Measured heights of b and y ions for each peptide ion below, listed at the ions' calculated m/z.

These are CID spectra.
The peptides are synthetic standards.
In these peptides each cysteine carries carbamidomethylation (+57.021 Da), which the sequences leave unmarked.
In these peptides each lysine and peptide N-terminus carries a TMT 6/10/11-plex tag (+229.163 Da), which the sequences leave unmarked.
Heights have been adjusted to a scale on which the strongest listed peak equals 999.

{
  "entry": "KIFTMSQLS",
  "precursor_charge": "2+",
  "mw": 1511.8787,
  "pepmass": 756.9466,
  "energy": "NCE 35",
  "peaks": [[474.818,60,"b4^2"],[540.338,100,"b5^2"],[583.854,140,"b6^2"],[587.428,40,"b1"],[647.883,999,"b7^2"],[700.512,40,"b2"],[704.425,480,"b8^2"],[847.581,30,"b3"],[948.628,30,"b4"],[1079.669,40,"b5"],[1166.701,40,"b6"],[1294.759,20,"b7"]]
}

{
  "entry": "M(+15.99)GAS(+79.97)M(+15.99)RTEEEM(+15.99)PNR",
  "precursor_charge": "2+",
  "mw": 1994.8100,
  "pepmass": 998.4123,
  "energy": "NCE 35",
  "peaks": [[377.206,30,"b1"],[386.215,90,"y3"],[434.227,30,"b2"],[505.264,60,"b3"],[511.216,60,"y8^2"],[533.250,659,"y4"],[538.727,110,"b7^2"],[603.248,50,"b8^2"],[662.293,759,"y5"],[662.785,140,"y10^2"],[672.263,200,"b4"],[732.291,110,"b10^2"],[746.284,30,"y11^2"],[781.802,60,"y12^2"],[791.335,490,"y6"],[810.313,350,"y13^2"],[819.298,220,"b5"],[854.335,240,"b12^2"],[911.356,350,"b13^2"],[920.378,999,"y7"],[975.399,739,"b6"],[1021.425,80,"y8"],[1076.447,30,"b7"],[1177.527,70,"y9"],[1205.489,330,"b8"],[1324.562,450,"y10"],[1334.532,370,"b9"],[1463.574,509,"b10"],[1491.560,130,"y11"],[1610.610,130,"b11"],[1707.663,210,"b12"]]
}

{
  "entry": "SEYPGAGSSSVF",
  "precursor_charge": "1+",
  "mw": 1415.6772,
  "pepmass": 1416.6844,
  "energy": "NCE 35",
  "peaks": [[439.219,10,"y4"],[446.245,200,"b2"],[526.251,20,"y5"],[609.308,549,"b3"],[706.361,50,"b4"],[763.382,160,"b5"],[808.384,699,"y9"],[834.419,340,"b6"],[891.441,170,"b7"],[971.447,200,"y10"],[978.473,210,"b8"],[1065.505,230,"b9"],[1100.490,10,"y11"],[1152.537,589,"b10"],[1251.605,999,"b11"]]
}

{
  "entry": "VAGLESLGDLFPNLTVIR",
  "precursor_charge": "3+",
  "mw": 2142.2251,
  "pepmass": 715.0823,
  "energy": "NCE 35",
  "peaks": [[288.203,113,"y2"],[301.205,32,"y5^2"],[329.239,145,"b1"],[358.227,32,"y6^2"],[387.271,97,"y3"],[400.276,48,"b2"],[406.753,129,"y7^2"],[457.297,64,"b3"],[480.287,177,"y8^2"],[488.319,113,"y4"],[570.381,113,"b4"],[594.343,145,"y10^2"],[601.403,371,"y5"],[622.854,64,"y11^2"],[679.396,306,"y12^2"],[699.424,709,"b5"],[786.456,81,"b6"],[787.433,48,"y14^2"],[812.499,999,"y7"],[872.486,32,"y16^2"],[899.540,64,"b7"],[956.561,48,"b8"],[959.567,451,"y8"],[1071.588,193,"b9"],[1072.651,113,"y9"],[1184.672,64,"b10"],[1187.678,64,"y10"],[1244.700,32,"y11"],[1331.741,64,"b11"]]
}

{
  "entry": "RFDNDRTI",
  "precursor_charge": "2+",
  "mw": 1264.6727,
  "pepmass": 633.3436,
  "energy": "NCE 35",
  "peaks": [[386.271,148,"b1"],[389.251,666,"y3"],[439.222,197,"b5^2"],[440.712,37,"y7^2"],[504.278,111,"y4"],[517.272,345,"b6^2"],[533.340,86,"b2"],[567.796,826,"b7^2"],[618.321,999,"y5"],[648.367,925,"b3"],[733.348,37,"y6"],[762.410,49,"b4"],[877.437,801,"b5"],[880.416,148,"y7"]]
}

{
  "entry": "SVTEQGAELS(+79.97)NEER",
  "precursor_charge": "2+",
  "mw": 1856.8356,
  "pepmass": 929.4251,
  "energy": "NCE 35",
  "peaks": [[304.162,60,"y2"],[317.202,50,"b1"],[416.271,90,"b2"],[433.204,40,"y3"],[478.690,20,"y7^2"],[514.208,30,"y8^2"],[517.318,90,"b3"],[547.247,150,"y4"],[646.361,170,"b4"],[671.270,40,"y11^2"],[714.245,110,"y5"],[721.793,60,"y12^2"],[771.328,140,"y13^2"],[774.419,150,"b5"],[827.329,130,"y6"],[831.441,999,"b6"],[902.478,410,"b7"],[956.372,20,"y7"],[1027.409,60,"y8"],[1031.521,250,"b8"],[1084.431,60,"y9"],[1144.605,120,"b9"],[1212.489,30,"y10"],[1311.603,10,"b10"],[1341.532,10,"y11"],[1425.646,30,"b11"],[1442.579,20,"y12"],[1541.648,40,"y13"],[1554.689,20,"b12"],[1683.731,80,"b13"]]
}